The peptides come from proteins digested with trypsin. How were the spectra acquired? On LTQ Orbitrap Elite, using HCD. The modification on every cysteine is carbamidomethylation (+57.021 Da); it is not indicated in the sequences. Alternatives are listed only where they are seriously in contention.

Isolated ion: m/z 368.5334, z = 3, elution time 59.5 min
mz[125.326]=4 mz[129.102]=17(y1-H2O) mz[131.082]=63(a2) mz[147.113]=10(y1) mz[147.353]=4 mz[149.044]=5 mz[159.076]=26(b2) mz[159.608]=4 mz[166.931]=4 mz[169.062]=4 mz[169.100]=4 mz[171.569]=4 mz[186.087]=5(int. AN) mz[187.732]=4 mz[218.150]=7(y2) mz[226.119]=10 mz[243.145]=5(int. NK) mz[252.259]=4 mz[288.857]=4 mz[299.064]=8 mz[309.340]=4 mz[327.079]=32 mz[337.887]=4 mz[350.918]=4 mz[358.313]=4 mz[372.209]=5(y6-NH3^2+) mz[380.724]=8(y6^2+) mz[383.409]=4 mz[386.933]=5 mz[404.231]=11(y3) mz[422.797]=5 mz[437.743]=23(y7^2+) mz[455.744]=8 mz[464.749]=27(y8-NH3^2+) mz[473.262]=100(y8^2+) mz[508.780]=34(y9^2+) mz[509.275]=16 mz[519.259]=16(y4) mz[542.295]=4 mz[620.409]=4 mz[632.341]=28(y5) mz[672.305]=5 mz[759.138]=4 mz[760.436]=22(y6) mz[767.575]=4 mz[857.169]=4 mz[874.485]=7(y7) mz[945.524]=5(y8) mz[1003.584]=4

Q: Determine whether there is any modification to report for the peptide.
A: No modification to report.

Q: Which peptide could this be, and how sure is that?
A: SAANKLDWAK [99%]

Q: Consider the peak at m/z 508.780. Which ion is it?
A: The ion observed at m/z 508.780 is y9^2+. It represents the last 9 residues (AANKLDWAK), charge 2+.

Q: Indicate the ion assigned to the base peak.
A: The ion y8^2+ accounts for m/z 473.262: the last 8 residues (ANKLDWAK), charge 2+.